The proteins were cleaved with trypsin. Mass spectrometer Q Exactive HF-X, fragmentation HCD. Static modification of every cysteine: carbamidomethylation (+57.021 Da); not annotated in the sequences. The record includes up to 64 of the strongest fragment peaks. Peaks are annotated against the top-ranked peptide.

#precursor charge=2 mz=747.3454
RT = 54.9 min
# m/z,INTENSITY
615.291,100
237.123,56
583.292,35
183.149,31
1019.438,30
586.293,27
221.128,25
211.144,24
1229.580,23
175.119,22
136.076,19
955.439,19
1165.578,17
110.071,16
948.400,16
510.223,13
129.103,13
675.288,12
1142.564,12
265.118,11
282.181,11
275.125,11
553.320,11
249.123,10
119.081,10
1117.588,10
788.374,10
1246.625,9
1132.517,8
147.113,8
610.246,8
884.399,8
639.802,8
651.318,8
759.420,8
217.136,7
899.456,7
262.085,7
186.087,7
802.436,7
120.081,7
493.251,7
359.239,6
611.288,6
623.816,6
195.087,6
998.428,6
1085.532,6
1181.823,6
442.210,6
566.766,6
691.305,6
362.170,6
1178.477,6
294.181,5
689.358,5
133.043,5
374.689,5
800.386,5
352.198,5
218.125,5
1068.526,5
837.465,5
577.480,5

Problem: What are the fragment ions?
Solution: 175.119 (y1 +R); 675.288 (y5); 788.374 (y6 +L); 948.400 (y7 +C); 1019.438 (y8 +A); 510.223 (y8^2+); 1132.517 (y9 +L); 566.766 (y9^2+); 1229.580 (y10 +P); 615.291 (y10^2+); 265.118 (b2 +TY); 362.170 (b3 +P); 611.288 (y5-CH4SO); 884.399 (y7-CH4SO); 955.439 (y8-CH4SO); 1068.526 (y9-CH4SO); 1165.578 (y10-CH4SO); 583.292 (y10-CH4SO^2+); 237.123 (a2); 183.149 (int(PL-CO)); 211.144 (int(PL)); 282.181 (int(PLA)); 442.210 (int(PLAC)); 110.071 (imm. H); 133.043 (imm. C(cam)); 136.076 (imm. Y)

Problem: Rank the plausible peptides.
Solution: TYPLACLSM(+15.99)HER, probability 99%
Looks chimeric with: TFESEVLNANKDK (2+, m/z 747.88): 147.113 (y1); 249.123 (b2); 689.358 (y6); 802.436 (y7); 1117.588 (y10); 1246.625 (y11)